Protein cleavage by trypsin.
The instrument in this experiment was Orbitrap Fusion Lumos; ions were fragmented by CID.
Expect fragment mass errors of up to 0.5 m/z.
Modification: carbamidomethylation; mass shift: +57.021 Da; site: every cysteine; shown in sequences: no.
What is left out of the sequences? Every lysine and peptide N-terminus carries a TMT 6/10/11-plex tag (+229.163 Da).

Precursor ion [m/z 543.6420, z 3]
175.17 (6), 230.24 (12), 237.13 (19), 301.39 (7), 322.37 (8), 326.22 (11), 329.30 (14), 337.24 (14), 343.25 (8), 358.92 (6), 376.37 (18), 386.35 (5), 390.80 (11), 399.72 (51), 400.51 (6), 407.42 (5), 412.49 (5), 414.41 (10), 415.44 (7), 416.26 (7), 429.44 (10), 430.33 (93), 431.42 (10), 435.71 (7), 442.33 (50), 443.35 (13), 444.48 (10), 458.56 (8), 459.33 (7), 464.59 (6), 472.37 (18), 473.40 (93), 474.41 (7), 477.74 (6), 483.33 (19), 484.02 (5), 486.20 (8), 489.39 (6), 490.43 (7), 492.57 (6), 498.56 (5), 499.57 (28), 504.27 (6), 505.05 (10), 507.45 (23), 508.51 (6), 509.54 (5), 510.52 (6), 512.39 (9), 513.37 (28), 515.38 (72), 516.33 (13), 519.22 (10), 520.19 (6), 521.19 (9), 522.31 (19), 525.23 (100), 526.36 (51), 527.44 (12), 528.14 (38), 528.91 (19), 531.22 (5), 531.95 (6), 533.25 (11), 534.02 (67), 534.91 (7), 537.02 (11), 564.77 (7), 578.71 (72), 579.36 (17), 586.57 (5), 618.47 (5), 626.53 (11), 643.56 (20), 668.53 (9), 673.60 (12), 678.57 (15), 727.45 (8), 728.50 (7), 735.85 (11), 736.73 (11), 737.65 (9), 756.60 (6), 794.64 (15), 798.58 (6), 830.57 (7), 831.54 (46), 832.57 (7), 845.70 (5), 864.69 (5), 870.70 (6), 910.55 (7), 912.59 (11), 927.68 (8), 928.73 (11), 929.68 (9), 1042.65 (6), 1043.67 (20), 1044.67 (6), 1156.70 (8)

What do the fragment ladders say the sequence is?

Precursor neutral mass is 1627.904 Da (m/z 543.6420, charge state 3+).

y ions read from the C-terminal end; the starting point is water plus a proton (19.018):
y1 376.37: +357.35 = K(+229.16)
y2 473.40: +97.03 = P
y3 586.57: +113.17 = L/I
y5 798.58: +212.01 = a gap consistent with D + P, or L/I + V
Last y ion to whole peptide (MH+): 830.33 = residues left unassigned

b series, read from the N-terminus, starting from a proton (1.007):
b2 521.19: +520.18 = a gap consistent with C(+57.02) + M, or Q + Y, after taking off the terminal +229.16
b3 668.53: +147.34 = F
b4 831.54: +163.01 = Y
b5 928.73: +97.19 = P
b6 1043.67: +114.94 = D
b7 1156.70: +113.03 = L/I
Remainder from the last b ion to MH+ minus water: 454.20 = a gap consistent with K(+229.16) + P

These singly charged ions give only part of the sequence: (520.18 Da)FYPDLPK. L stands for leucine or isoleucine, which have the same mass.

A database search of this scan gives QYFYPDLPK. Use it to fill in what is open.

520.18 Da is (tmt)-QY, whose residues add up to 520.285.
Calculated mass 1627.902 Da; observed 1627.904 Da.

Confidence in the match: high, 99%
Ion assignments: 376.37 = y1, 399.72 = y5 2+, 473.40 = y2, 474.41 = y2 isotope, 513.37 = b6-H2O 2+, 521.19 = b2, 522.31 = b6 2+, 578.71 = b7 2+, 586.57 = y3, 668.53 = b3, 798.58 = y5, 831.54 = b4, 832.57 = b4 isotope, 910.55 = b5-H2O, 928.73 = b5, 1043.67 = b6, 1044.67 = b6 isotope, 1156.70 = b7